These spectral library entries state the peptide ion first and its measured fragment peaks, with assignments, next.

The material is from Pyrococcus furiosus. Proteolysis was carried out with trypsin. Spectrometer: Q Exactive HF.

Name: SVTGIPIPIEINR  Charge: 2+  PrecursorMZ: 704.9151
120.082 4
123.117 3
129.103 11
136.076 4
159.108 21
165.054 3
175.120 11 y1
183.150 17 int IP-CO
185.167 2
187.108 17 b2
201.125 3 int VT
202.108 14
206.589 38
211.145 9 int IP
213.126 2
215.141 2
216.193 2
227.176 5
244.166 3
255.171 4
262.564 2
268.128 2
270.144 3 b3-H2O
288.154 3 b3
301.154 3
309.157 3
327.167 29 b4-H2O
340.189 4 int PIE
341.180 8
345.179 18 b4
361.033 2
369.220 2
371.220 7 y6 2+
402.244 3 y3
412.253 3
458.265 3 b5
531.291 3 y4
741.429 19 y6
742.424 3
746.123 3
934.535 4 y8-NH3
951.558 100 y8
Probability correct: 99%